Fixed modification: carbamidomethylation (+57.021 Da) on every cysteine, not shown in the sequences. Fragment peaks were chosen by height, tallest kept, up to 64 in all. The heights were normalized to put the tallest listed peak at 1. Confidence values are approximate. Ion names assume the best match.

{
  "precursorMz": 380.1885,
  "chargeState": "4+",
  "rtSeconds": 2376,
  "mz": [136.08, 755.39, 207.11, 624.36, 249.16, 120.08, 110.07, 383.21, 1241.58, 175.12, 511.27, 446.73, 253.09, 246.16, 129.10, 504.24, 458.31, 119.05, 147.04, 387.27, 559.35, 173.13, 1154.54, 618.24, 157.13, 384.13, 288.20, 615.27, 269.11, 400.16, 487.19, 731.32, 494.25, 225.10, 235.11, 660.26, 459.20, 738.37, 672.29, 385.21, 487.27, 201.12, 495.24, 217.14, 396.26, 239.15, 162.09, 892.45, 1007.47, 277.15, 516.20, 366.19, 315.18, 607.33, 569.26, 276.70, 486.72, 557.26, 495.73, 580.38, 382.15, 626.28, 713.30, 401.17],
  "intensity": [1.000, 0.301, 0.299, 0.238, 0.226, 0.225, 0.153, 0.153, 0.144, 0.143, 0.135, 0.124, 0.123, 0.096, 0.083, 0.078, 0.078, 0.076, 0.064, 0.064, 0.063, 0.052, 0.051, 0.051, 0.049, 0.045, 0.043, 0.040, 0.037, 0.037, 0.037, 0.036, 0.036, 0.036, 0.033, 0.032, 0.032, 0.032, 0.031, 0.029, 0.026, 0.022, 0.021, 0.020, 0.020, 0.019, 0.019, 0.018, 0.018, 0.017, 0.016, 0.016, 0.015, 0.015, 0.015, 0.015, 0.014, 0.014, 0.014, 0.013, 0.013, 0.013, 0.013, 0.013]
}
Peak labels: 110.07 [H immonium], 120.08 [F immonium], 136.08 [Y immonium], 173.13 [int(LS-CO)], 175.12 [y1], 201.12 [int(LS)], 207.11 [int(SF-CO)], 225.10 [int(DH-CO)], 235.11 [int(SF)], 246.16 [y2], 249.16 [a2], 253.09 [int(DH)], 269.11 [int(HM)], 277.15 [b2], 366.19 [y3-NH3], 383.21 [y3], 384.13 [int(DHM)], 400.16 [int(FDH)], 446.73 [y7(2+)], 487.19 [int(SFDH)], 494.25 [y4-NH3], 495.73 [y8-NH3(2+)], 511.27 [y4], 569.26 [y9-NH3(2+)], 607.33 [y5-NH3], 624.36 [y5], 626.28 [b5], 738.37 [y6-NH3], 755.39 [y6], 892.45 [y7], 1154.54 [y9], 1241.58 [y10]
Rank 1: YLSFDHMLQHAR
Confidence in the match: confident, 99%
Molecular formula: C68H100N20O18S
Mass error: +0.2 ppm
Share of listed intensity explained: 78%
Taxon: Sordaria macrospora
Residues the ladder does not order: Y1-L2, F4-D5
Probable second peptide in the scan: AIKGPLTAVLR (3+), giving 288.20 [y2], 387.27 [y3], 458.31 [y4], 559.35 [y5], 580.38 [b6]

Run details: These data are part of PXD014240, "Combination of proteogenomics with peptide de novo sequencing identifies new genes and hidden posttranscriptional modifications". The sample originates from Sordaria macrospora. Proteolysis was carried out with trypsin.